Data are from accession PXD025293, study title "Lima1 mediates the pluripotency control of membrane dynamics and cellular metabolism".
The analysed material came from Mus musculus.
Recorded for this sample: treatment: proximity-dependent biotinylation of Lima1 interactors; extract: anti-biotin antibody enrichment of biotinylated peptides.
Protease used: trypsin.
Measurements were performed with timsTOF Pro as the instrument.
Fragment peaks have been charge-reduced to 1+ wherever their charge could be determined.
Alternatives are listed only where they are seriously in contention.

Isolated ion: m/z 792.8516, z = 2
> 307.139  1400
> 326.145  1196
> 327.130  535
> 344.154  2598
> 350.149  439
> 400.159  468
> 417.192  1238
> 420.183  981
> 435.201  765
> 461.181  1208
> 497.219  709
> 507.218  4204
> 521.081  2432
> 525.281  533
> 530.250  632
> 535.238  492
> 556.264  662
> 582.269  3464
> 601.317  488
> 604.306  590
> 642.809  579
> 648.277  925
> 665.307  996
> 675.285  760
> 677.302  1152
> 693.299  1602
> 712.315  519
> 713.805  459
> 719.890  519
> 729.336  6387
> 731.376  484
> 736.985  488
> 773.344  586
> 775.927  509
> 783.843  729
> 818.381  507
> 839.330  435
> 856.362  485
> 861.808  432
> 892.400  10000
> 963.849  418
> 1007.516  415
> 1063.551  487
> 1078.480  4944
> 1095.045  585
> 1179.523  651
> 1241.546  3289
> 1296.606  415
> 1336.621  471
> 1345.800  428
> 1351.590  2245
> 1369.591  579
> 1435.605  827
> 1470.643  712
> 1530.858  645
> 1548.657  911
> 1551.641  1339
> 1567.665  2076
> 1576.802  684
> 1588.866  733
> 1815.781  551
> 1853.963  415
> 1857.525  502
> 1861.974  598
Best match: NTQYWYFFQC(+57.02)K (secure)
Elemental formula: C76H97N17O19S; Calculated monoisotopic mass: 1583.6867 Da; Precursor mass error: +1.2 ppm; Bonds covered: 9 of 10; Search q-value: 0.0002; Order taken from the database: C10-K11
Peak identities:
ion	m/z
y2+	307.139
y3+	435.201
y4+	582.269
y5+	729.336
y6+	892.400
y7+	1078.480
y8+	1241.546
y9+	1369.591
y10+	1470.643
b3+	344.154
b4+	507.218
b5+	693.299
b6+	856.362
y3-H2O+	417.192
y5-NH3+	712.315
b3-H2O+	326.145
b3-NH3+	327.130
b5-H2O+	675.285
b6-NH3+	839.330
a5+	665.307
parent-H2O++	783.843
YW internal	350.149
WYF internal	497.219